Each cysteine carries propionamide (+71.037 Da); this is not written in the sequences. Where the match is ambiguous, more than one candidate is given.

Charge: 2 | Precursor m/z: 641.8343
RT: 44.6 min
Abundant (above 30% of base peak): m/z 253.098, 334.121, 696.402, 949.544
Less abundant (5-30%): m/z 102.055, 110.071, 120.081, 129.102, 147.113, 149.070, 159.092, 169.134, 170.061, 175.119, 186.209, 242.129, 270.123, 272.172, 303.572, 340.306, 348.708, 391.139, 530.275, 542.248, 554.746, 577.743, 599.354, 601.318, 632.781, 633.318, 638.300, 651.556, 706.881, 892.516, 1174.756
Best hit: WM(ox)GPVPPAVNAK
Confidence in the match: 90%
Could also be: none in contention
Chemical formula: C59H91N15O15S
Precursor mass error: +0.1 ppm
Matched intensity: 49%
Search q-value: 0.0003
Protein match: Glutathione S-transferase kappa (GSTK1, A0AAA9TW47)
Location: 214-225
Species: Bos taurus
Observed mass: 1281.654 Da
Order not fixed by the main ion series: W1-M2, P4-V5, P7-A11
Fragment matches:
* 129.102 = y(1)-H2O+
* 147.113 = y(1)+
* 159.092 = immonium W
* 270.123 = b(2)-CH4SO+
* 334.121 = b(2)+
* 348.708 = y(7)++
* 391.139 = b(3)+
* 599.354 = y(6)+
* 633.318 = parent-NH3++
* 696.402 = y(7)+
* 892.516 = y(9)+
* 949.544 = y(10)+

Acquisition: The origin of the sample is Bos taurus. The sample was digested using trypsin. Instrument = Q Exactive HF.